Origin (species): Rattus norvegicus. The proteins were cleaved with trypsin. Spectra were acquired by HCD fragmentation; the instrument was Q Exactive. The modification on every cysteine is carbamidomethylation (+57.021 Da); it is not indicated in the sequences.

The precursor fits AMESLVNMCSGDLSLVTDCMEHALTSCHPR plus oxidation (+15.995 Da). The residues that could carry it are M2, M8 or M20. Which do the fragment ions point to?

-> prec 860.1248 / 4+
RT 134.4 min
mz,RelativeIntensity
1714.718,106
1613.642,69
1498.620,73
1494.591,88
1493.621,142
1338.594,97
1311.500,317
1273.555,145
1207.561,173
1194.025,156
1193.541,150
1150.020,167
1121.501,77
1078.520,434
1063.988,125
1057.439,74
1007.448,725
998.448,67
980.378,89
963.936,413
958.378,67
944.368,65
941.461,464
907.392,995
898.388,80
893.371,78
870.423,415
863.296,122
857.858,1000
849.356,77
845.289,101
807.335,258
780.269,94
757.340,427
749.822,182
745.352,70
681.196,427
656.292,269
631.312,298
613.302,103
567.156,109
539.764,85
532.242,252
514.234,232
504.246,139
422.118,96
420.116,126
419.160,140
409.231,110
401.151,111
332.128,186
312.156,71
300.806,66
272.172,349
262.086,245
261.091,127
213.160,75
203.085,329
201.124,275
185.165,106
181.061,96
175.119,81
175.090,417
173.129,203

It is on M8, making the peptide AMESLVNM(+15.99)CSGDLSLVTDCMEHALTSCHPR. Ion(s) b2 at 203.085, b5 at 532.242 and b6 at 631.312: match for M8, no match for M2. It is M8, and not M20, that fits y14(2+) at 857.858, y15(2+) at 907.392 and y17(2+) at 1007.448.

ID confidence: 99%
Labelled peaks: 857.86: y14(2+); 907.39: y15(2+); 1007.45: y17(2+); 941.46: y8; 1078.52: y9; 757.34: y6; 175.09: a2; 870.42: y7; 963.94: y16(2+); 272.17: y2; 203.09: b2; 1311.50: b12; 631.31: b6; 201.12: int SL; 656.29: y5; 807.34: y13(2+); 532.24: b5; 262.09: int NM(+15.99); 514.23: b5-H2O; 173.13: int SL-CO; 332.13: b3; 749.82: y12(2+); 1207.56: y10; 1150.02: y20(2+); 1193.54: y21(2+); 1273.56: y22(2+); 1493.62: b14-H2O; 419.16: b4; 504.25: a5; 261.09: int ME; 420.12: int CSGD; 1063.99: y18(2+); 401.15: b4-H2O; 409.23: y3; 185.17: int LV-CO; 1714.72: y14; 613.30: b6-H2O; 1338.59: y11; 422.12: int NM(+15.99)C; 1494.59: b14-NH3; 539.76: y9(2+); 175.12: y1; 898.39: y23(3+); 1121.50: y19(2+); 213.16: int LV; 1498.62: y12; 745.35: b7; 1613.64: y13; 998.45: y17-H2O(2+)